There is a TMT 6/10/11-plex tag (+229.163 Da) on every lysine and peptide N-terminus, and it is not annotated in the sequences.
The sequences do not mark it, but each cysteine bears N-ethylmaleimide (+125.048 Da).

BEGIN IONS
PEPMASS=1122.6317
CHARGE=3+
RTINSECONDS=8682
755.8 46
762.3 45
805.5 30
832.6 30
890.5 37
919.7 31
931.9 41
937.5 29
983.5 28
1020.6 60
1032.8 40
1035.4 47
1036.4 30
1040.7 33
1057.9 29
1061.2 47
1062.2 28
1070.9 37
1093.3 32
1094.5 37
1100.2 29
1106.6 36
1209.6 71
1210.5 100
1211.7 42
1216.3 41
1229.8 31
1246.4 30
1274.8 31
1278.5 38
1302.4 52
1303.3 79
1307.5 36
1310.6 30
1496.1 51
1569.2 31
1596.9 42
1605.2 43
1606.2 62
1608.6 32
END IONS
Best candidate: AMSQDGASQFQEVILQELELSVKK
Confidence in the match: very likely, 90%
Modified residues: only the fixed ones
Molecular formula: C140[13C]12H252N33[15N]3O46S
Precursor mass error: +6.3 ppm
Share of listed intensity explained: 21%
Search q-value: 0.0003
Protein match: UTP--glucose-1-phosphate uridylyltransferase (Ugp2, Q91ZJ5)
Fragment matches: b12^2 (755.8), b5 (762.3), y3 (832.6), b7 (890.5), y4 (919.7), y5 (1032.8), y14^2 (1057.9), y7 (1274.8), b23^2 (1496.1)

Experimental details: This one is from Mus musculus. The enzyme used for digestion was trypsin. Instrument used: LTQ Orbitrap Velos. Fragmentation used: CID. Fragment m/z values are accurate only to about 0.5.